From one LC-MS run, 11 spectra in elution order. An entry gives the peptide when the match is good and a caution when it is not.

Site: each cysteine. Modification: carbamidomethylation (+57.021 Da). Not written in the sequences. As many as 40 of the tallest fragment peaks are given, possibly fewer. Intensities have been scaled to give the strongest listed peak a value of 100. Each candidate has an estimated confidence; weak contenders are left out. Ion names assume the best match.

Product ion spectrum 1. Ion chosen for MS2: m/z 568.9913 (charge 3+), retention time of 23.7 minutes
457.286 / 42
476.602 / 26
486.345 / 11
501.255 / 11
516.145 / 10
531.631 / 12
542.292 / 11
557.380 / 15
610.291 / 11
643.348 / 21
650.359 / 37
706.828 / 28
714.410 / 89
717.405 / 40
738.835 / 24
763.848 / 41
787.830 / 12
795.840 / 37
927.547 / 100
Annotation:
| m/z | ion |
|---|---|
| 486.345 | y4 |
| 557.380 | y5 |
| 650.359 | y11 2+ |
| 714.410 | y12 2+ |
| 717.405 | y6 |
| 927.547 | y8 |
Call: LYKEDKPLCAVVIR isolated at M+1 - 0.90
Backbone bonds with an ion: 6 of 13 | Order not fixed by the main ion series: L1-Y2, E4-K6, P7-L8, V11-R14

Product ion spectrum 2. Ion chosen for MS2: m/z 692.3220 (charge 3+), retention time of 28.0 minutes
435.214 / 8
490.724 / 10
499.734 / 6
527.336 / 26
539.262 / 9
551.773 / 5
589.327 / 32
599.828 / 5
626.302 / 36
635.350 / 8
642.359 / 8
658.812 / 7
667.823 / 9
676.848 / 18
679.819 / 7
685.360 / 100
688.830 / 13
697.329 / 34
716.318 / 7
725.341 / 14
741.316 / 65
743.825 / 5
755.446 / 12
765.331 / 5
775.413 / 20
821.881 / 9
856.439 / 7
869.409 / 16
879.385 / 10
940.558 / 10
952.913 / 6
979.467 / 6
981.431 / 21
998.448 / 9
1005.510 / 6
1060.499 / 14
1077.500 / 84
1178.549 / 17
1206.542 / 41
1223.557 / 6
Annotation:
| m/z | ion |
|---|---|
| 435.214 | y7 2+ |
| 490.724 | y8-H2O 2+ |
| 499.734 | y8 2+ |
| 539.262 | y4 |
| 658.812 | b11-H2O 2+ |
| 667.823 | b11 2+ |
| 685.360 | b6-NH3 |
| 725.341 | b12 2+ |
| 741.316 | y6 |
| 743.825 | y12 2+ |
| 869.409 | y7 |
| 981.431 | y8-NH3 |
| 998.448 | y8 |
| 1077.500 | b9 |
| 1178.549 | a10 |
| 1206.542 | b10 |
Call: RIGFDLD(-18.01)YDEKDSSYNR - 0.20; else RIGFDLDYD(-18.01)EKDSSYNR - 0.20
These differ only in where the modification sits.

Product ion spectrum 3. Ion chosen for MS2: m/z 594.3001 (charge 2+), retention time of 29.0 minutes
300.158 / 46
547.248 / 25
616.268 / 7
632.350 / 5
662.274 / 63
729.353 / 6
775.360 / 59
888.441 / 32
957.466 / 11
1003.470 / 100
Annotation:
| m/z | ion |
|---|---|
| 300.158 | b3 |
| 547.248 | y5 |
| 662.274 | y6 |
| 775.360 | y7 |
| 888.441 | y8 |
| 1003.470 | y9 |
Call: AIDLIDEAGS(+27.99)R - 0.85
Backbone bonds with an ion: 5 of 10 | Order not fixed by the main ion series: A1-I2, E7-R11

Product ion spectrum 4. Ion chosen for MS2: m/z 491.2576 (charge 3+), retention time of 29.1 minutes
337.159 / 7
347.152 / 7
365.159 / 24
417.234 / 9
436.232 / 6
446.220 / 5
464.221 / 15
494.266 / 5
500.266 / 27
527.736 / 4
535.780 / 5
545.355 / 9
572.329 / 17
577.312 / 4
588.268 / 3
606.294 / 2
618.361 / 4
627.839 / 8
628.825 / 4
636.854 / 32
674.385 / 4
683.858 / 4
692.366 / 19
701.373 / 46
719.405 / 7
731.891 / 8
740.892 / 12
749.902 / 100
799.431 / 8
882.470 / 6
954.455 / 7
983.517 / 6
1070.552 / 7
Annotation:
| m/z | ion |
|---|---|
| 535.780 | y9 2+ |
| 618.361 | y5 |
| 628.825 | y10 2+ |
| 719.405 | y6 |
| 882.470 | y7 |
| 983.517 | y8 |
| 1070.552 | y9 |
Call: TLWSTYTSIKDR isolated at M+1 - 0.90
Backbone bonds with an ion: 6 of 11 | Order not fixed by the main ion series: T1-L2, S8-R12

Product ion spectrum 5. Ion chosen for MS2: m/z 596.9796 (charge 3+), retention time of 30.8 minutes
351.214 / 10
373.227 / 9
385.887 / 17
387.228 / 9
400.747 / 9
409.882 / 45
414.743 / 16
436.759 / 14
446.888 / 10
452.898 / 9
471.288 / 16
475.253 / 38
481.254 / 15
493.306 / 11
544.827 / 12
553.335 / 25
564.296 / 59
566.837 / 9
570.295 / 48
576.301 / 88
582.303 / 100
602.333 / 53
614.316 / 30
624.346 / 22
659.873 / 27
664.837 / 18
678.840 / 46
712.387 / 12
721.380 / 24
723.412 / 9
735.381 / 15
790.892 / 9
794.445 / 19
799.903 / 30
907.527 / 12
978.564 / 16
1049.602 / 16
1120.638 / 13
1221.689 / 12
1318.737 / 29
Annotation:
| m/z | ion |
|---|---|
| 387.228 | b6 2+ |
| 436.759 | b7 2+ |
| 493.306 | b8 2+ |
| 566.837 | b9 2+ |
| 624.346 | b10 2+ |
Call: RRPYTVVLFDEIEK and an aluminium ion in place of three protons (+23.958 Da), position not fixed by the fragments - 0.40

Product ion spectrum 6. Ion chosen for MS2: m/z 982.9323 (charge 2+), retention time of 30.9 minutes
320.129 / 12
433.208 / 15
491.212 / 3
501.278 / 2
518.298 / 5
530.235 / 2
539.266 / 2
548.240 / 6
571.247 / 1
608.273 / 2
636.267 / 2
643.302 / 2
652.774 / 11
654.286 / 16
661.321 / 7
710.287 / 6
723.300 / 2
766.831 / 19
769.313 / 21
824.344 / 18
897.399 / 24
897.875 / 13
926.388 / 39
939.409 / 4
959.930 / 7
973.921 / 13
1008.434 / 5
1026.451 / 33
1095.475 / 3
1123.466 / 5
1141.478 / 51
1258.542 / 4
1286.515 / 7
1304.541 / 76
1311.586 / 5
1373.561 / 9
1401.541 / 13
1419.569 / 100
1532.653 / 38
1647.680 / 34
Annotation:
| m/z | ion |
|---|---|
| 433.208 | b4 |
| 491.212 | internal FDLD |
| 571.247 | y9 2+ |
| 652.774 | y10 2+ |
| 654.286 | y5 |
| 661.321 | b6 |
| 710.287 | y11 2+ |
| 766.831 | y12 2+ |
| 769.313 | y6 |
| 824.344 | y13 2+ |
| 897.875 | y14 2+ |
| 926.388 | y15 2+ |
| 939.409 | b8 |
| 973.921 | p-H2O 2+ |
| 1008.434 | y8-H2O |
| 1026.451 | y8 |
| 1123.466 | y9-H2O |
| 1141.478 | y9 |
| 1304.541 | y10 |
| 1311.586 | b11 |
| 1419.569 | y11 |
| 1532.653 | y12 |
| 1647.680 | y13 |
Call: IGFDLDYDEKDS(+27.99)SYNR - 0.70; else IGFDLDYDEKDSS(+27.99)YNR - 0.15
These differ only in where the modification sits.

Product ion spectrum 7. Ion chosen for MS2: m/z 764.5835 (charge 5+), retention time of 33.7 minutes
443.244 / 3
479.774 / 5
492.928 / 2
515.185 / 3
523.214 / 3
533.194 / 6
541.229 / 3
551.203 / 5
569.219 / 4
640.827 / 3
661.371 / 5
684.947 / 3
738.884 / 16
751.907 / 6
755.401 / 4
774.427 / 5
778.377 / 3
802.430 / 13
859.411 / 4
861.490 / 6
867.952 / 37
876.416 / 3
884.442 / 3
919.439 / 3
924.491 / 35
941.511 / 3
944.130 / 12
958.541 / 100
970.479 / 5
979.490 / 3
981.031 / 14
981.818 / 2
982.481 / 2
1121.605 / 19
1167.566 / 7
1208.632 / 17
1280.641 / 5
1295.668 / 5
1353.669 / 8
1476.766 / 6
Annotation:
| m/z | ion |
|---|---|
| 492.928 | y13 3+ |
| 640.827 | y11 2+ |
| 738.884 | y13 2+ |
| 859.411 | b9-NH3 |
| 876.416 | b9 |
| 884.442 | y16 2+ |
| 944.130 | y26 3+ |
| 970.479 | y18 2+ |
| 981.818 | y27 3+ |
| 1167.566 | y10 |
| 1280.641 | y11 |
| 1476.766 | y13 |
Call: GAANFTSQVIIMNHPGQIGN(+0.98)GYAPVLDCHTSHIAVK - 0.55

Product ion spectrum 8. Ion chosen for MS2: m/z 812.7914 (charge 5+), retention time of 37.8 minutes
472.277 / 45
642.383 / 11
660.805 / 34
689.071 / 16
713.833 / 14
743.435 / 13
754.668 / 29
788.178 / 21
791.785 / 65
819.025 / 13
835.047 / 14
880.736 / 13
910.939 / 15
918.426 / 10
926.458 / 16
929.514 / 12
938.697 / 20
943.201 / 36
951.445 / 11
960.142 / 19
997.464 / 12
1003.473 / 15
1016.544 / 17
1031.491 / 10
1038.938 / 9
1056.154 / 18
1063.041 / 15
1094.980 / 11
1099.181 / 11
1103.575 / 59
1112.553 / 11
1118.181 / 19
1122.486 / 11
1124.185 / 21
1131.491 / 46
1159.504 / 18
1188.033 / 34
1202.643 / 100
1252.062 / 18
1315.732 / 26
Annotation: no assignments
Call: unassigned

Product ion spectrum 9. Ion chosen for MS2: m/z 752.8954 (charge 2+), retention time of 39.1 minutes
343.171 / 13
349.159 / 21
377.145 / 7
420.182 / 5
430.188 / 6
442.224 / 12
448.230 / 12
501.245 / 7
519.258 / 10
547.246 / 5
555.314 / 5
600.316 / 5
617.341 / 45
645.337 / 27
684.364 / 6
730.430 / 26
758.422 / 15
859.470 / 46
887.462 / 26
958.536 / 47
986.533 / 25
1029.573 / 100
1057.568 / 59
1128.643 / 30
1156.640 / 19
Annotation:
| m/z | ion |
|---|---|
| 349.159 | y3 |
| 519.258 | y5 |
| 859.470 | a9 |
| 887.462 | b9 |
| 958.536 | a10 |
| 986.533 | b10 |
| 1029.573 | a11 |
| 1057.568 | b11 |
| 1128.643 | a12 |
| 1156.640 | b12 |
Call: ATDVMIAGKVAVICG - 0.35

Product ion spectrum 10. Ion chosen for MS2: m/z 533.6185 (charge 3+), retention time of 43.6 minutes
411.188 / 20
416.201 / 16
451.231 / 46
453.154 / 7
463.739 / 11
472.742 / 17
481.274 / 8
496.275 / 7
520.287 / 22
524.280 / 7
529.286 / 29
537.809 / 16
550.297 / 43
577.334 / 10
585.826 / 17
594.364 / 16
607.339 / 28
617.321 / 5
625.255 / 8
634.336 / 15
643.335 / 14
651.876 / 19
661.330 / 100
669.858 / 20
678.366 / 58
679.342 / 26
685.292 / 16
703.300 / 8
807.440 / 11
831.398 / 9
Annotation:
| m/z | ion |
|---|---|
| 411.188 | b4-H2O |
| 416.201 | y6 2+ |
| 451.231 | y3 |
| 463.739 | y7-H2O 2+ |
| 472.742 | y7 2+ |
| 520.287 | y8-H2O 2+ |
| 529.286 | y8 2+ |
| 550.297 | y4 |
| 585.826 | y9 2+ |
| 634.336 | y10-H2O 2+ |
| 643.335 | y10 2+ |
| 669.858 | y11-H2O 2+ |
| 685.292 | y5-H2O |
| 703.300 | y5 |
| 831.398 | y6 |
Call: EIADILLKEVFER, carrying an aluminium ion in place of three protons (+23.958 Da) at an undetermined site - 0.90

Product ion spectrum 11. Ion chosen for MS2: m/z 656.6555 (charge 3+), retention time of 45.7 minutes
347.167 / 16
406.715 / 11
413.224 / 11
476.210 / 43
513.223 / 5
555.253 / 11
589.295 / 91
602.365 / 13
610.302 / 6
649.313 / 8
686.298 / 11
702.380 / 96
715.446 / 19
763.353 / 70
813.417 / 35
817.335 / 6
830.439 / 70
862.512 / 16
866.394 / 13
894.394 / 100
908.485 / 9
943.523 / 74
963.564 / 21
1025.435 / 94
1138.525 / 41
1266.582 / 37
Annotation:
| m/z | ion |
|---|---|
| 347.167 | y3 |
| 406.715 | y7-H2O 2+ |
| 476.210 | y4 |
| 513.223 | b9 2+ |
| 589.295 | y5 |
| 649.313 | b6 |
| 686.298 | internal PD(-18.01)VFNM |
| 702.380 | y6 |
| 763.353 | b7 |
| 813.417 | y7-NH3 |
| 830.439 | y7 |
| 866.394 | a8 |
| 894.394 | b8 |
| 943.523 | y8 |
| 1025.435 | b9 |
| 1138.525 | b10 |
| 1266.582 | b11 |
Call: AHPD(-18.01)VFNMMLQILEDGR - 0.80

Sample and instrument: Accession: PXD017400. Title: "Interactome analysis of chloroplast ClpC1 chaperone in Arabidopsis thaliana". The material is from Arabidopsis thaliana. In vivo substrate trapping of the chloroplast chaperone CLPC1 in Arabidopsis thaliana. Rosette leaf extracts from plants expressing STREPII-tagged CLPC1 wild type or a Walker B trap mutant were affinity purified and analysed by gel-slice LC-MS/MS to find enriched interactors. The sample: material: rosette leaf, StrepTactin affinity eluate. Enzymatic digestion was performed using trypsin. Acquisition was done on Q Exactive.